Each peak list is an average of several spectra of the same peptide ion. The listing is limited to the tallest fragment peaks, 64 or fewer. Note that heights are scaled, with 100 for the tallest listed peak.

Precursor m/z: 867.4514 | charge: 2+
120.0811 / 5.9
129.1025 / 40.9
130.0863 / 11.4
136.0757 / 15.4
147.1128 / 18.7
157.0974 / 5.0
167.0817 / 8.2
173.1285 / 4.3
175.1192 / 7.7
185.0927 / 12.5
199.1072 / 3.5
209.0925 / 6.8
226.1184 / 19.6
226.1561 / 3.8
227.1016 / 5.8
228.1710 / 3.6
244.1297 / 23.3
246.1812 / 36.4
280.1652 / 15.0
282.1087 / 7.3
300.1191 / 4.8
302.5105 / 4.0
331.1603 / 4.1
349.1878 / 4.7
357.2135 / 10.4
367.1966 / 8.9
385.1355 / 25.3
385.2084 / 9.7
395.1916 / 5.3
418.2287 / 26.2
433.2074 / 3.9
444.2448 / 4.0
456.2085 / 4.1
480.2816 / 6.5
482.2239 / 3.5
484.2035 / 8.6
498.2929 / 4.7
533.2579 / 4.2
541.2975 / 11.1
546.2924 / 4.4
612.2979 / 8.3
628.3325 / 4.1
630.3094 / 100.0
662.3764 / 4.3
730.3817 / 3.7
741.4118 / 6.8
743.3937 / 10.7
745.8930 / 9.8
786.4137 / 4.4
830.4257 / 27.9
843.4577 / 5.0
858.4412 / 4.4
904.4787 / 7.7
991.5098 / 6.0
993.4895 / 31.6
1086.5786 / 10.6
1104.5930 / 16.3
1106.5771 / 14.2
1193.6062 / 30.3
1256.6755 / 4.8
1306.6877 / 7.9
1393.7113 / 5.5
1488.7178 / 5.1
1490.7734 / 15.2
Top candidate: KDPSLSLYSIPDGDVK - almost certain, 99%
Modified residues: none | Calculated monoisotopic mass: 1732.8883 Da | Matched intensity: 82%
Annotated peaks: y1-H2O at 129.1025, y1-NH3 at 130.0863, immonium Y at 136.0757, y1 at 147.1128, internal PS-CO at 157.0974, internal PS-H2O at 167.0817, internal PS at 185.0927, b2-H2O at 226.1184, b2-NH3 at 227.1016, y2-H2O at 228.1710, b2 at 244.1297, y2 at 246.1812, internal DPS-H2O at 282.1087, internal DPS at 300.1191, internal PDGD at 385.1355, internal PSLS at 385.2084, y4 at 418.2287, internal PDGDV at 484.2035, internal PSLSL at 498.2929, y5 at 533.2579, b5 at 541.2975, y6-H2O at 612.2979, b6 at 628.3325, y6 at 630.3094, b7 at 741.4118, y7 at 743.3937, y14²⁺ at 745.8930, y8 at 830.4257, parent-H2O²⁺ at 858.4412, b8 at 904.4787, b9 at 991.5098, y9 at 993.4895, b10-H2O at 1086.5786, b10 at 1104.5930, y10 at 1106.5771, y11 at 1193.6062, y12 at 1306.6877, y13 at 1393.7113, b14 at 1488.7178, y14 at 1490.7734

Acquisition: organism=Escherichia coli. Which fragmentation method? HCD.